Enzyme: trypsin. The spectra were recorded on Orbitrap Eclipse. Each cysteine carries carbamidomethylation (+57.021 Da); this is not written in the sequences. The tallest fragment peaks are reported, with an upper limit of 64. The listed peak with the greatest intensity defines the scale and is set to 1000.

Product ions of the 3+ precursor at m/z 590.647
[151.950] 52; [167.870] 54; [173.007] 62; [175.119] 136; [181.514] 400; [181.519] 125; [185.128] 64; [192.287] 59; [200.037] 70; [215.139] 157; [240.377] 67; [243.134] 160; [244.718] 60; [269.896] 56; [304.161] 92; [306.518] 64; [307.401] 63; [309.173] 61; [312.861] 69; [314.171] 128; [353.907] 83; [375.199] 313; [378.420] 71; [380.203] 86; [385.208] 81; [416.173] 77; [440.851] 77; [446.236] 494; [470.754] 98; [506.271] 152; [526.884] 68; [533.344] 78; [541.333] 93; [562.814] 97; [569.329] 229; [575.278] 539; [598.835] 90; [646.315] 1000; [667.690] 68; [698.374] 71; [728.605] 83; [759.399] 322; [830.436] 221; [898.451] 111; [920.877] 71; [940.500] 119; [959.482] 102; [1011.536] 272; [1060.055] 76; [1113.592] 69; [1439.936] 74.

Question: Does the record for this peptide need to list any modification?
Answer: No modifications to list.

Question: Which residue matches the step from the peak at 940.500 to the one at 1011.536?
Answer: That is a gap of 71.036, so it matches alanine (A) (residue mass 71.037).

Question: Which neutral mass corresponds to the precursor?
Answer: By the relation M = (m/z − 1.00728) × 3, M is 1768.919 Da.

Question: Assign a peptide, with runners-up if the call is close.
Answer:
- LEALAALEEALAEAAER, 99%

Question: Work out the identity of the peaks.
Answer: 175.119 y1, 185.128 AL internal, 215.139 a2, 243.134 b2, 304.161 y2, 314.171 b3, 375.199 y3, 380.203 y7++, 385.208 EALA internal, 446.236 y4, 541.333 a6, 569.329 b6, 575.278 y5, 646.315 y6, 759.399 y7, 830.436 y8, 940.500 b9, 959.482 y9, 1011.536 b10

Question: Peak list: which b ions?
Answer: b2, b3, b6, b9 and b10.